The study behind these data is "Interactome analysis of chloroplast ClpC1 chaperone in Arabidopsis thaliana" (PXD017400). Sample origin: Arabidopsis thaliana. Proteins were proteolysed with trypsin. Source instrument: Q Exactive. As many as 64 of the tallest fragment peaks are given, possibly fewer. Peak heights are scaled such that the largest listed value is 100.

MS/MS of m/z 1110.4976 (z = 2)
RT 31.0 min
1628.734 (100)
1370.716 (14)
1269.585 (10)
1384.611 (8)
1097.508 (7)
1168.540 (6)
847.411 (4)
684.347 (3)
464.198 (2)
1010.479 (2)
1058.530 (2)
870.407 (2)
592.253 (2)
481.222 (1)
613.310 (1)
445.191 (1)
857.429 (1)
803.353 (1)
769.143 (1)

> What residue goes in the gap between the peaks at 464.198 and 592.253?
A difference of 128.055 is observed; it matches glutamine (Q), residue mass 128.059.

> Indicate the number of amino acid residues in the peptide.
The peptide is 18 residues long.

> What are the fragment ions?
464.198 -> b4; 592.253 -> b5; 613.310 -> y4; 684.347 -> y5; 847.411 -> y6; 1010.479 -> y7; 1097.508 -> y8; 1168.540 -> y9; 1269.585 -> y10; 1384.611 -> y11; 1628.734 -> y13

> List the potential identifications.
FMGQQPFDTASYYAQFYR - 0.99

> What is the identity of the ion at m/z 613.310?
m/z 613.310 is y4: the last 4 residues (QFYR), charge 1+.

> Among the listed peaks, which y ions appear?
y4, y5, y6, y7, y8, y9, y10, y11 and y13.

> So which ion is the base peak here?
It is y13 at m/z 1628.734: the last 13 residues (PFDTASYYAQFYR), charge 1+.

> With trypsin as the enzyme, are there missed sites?
The peptide contains none.